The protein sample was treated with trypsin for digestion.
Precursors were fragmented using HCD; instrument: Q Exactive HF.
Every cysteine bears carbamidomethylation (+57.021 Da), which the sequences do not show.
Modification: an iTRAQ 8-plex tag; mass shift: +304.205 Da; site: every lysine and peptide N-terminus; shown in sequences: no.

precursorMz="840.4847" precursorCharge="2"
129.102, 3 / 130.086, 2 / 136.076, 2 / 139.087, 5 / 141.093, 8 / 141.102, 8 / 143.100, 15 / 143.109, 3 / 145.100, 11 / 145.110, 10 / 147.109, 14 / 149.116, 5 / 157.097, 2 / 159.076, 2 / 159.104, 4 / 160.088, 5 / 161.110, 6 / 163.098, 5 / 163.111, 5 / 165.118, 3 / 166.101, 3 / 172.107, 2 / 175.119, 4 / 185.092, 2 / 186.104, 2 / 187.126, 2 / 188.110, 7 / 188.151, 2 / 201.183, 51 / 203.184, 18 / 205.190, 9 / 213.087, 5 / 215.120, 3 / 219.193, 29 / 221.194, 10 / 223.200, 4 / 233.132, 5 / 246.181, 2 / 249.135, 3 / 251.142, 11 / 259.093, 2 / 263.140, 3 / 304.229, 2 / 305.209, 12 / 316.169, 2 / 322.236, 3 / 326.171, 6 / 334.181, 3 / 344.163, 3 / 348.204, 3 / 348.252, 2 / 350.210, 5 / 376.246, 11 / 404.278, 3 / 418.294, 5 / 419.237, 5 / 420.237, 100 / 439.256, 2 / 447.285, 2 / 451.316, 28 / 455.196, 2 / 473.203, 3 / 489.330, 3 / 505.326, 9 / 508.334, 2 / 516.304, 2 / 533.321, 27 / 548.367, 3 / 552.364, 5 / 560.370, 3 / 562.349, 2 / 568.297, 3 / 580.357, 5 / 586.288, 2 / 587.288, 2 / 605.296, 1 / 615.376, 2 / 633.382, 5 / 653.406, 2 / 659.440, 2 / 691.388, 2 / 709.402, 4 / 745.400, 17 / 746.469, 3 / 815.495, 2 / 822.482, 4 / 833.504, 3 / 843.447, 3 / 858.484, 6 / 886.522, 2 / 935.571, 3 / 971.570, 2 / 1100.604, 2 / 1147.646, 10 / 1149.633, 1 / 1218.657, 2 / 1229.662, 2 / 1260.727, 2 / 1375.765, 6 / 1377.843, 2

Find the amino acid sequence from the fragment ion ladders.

The precursor appears at m/z 840.4847 with charge 2+; its neutral mass is 1678.955 Da.

The y ladder begins at 19.018 (water plus a proton) and is read from the C-terminus:
y1 451.316: +432.298 = K(+304.21)
y2 580.357: +129.041 = E
y3 709.402: +129.045 = E
y4 822.482: +113.080 = L/I
y5 935.571: +113.089 = L/I
y7 1147.646: +212.075 = tentatively D + P, order unknown
y8 1260.727: +113.081 = L/I
Intact peptide (MH+) less the final y ion: 419.24 = D with the terminal +304.21

b ions: N-terminus first, starting mass one proton (1.007):
b1 420.237: +419.230 = D with the terminal +304.21
b2 533.321: +113.084 = L/I
b4 745.400: +212.079 = tentatively D + P, order unknown
b5 858.484: +113.084 = L/I
b6 971.570: +113.086 = L/I
b7 1100.604: +129.034 = E
b8 1229.662: +129.058 = E
Mass difference, last b ion to MH+ minus H2O: 432.29 = K(+304.21)

Sequence with mass gaps: DL[gap 212.079]LLEEK. L stands for leucine or isoleucine, which have the same mass.

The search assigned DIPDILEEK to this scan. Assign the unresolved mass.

212.079 = PD (calculated 212.080)
Its calculated mass is 1678.960 Da, and the precursor gives 1678.955.

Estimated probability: 99%
Peak annotations: 420.24 [b1]; 451.32 [y1]; 533.32 [b2]; 745.40 [b4]; 305.21 [cleaved tag]; 1147.65 [y7]; 505.33 [a2]; 858.48 [b5]; 326.17 [int IPD]; 580.36 [y2]; 709.40 [y3]; 822.48 [y4]; 935.57 [y5]; 568.30 [int PDILE]; 971.57 [b6]; 1260.73 [y8]; 439.26 [int IPDI]; 1100.60 [b7]; 562.35 [y2-H2O]; 691.39 [y3-H2O]; 1229.66 [b8]